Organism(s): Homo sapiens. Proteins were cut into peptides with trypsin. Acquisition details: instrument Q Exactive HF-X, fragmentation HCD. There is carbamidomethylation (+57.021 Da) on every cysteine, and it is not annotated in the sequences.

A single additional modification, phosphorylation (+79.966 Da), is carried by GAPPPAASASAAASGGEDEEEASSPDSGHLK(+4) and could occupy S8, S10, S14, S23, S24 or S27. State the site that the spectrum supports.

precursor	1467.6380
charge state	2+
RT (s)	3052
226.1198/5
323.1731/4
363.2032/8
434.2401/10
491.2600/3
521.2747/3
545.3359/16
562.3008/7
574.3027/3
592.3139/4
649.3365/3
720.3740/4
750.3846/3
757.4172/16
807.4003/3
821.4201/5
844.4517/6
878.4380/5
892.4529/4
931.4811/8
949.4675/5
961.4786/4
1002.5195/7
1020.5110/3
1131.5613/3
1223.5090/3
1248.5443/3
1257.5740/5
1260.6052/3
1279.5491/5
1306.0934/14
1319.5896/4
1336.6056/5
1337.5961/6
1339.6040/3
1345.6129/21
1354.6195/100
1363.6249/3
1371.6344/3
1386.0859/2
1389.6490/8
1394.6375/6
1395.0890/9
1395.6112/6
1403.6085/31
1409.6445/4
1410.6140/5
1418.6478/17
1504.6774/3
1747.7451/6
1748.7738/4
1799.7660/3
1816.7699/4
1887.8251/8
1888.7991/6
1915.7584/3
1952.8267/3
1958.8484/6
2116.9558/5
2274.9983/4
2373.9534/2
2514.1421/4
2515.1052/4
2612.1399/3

When tested against b10 at 807.4003, b11 at 878.4380 and b13 at 1020.5110, the placement at S14 holds and the placement at S10 does not. S14, not S8, is consistent with b9 at 720.3740, b11 at 878.4380 and b13 at 1020.5110. Checked against y11 at 1131.5613, y12 at 1260.6052 and y13 at 1389.6490: S14 fits, no fit for S23. The site turns out to be S14: GAPPPAASASAAAS(ph)GGEDEEEASSPDSGHLK(+4).

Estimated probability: 0.99
Fragment assignments:
- b3, 226.1198
- b4, 323.1731
- int APPP, 363.2032
- int PPPAA, 434.2401
- b6, 491.2600
- int PPPAAS, 521.2747
- y5, 545.3359
- b7, 562.3008
- b8, 649.3365
- b9, 720.3740
- y7, 757.4172
- b10, 807.4003
- y8, 844.4517
- b11, 878.4380
- y9, 931.4811
- y10, 1002.5195
- b13, 1020.5110
- y11, 1131.5613
- y27-H3PO4^2, 1257.5740
- y12, 1260.6052
- y28-H3PO4^2, 1306.0934
- y29-H3PO4^2, 1354.6195
- y13-H2O, 1371.6344
- y13, 1389.6490
- y29-NH3^2, 1395.0890
- y29^2, 1403.6085
- precursor-H3PO4^2, 1418.6478
- y14, 1504.6774
- y18-H3PO4, 1816.7699
- y19-H3PO4, 1887.8251
- y20-H3PO4, 1958.8484
- y24-H3PO4, 2274.9983
- y27-H3PO4, 2514.1421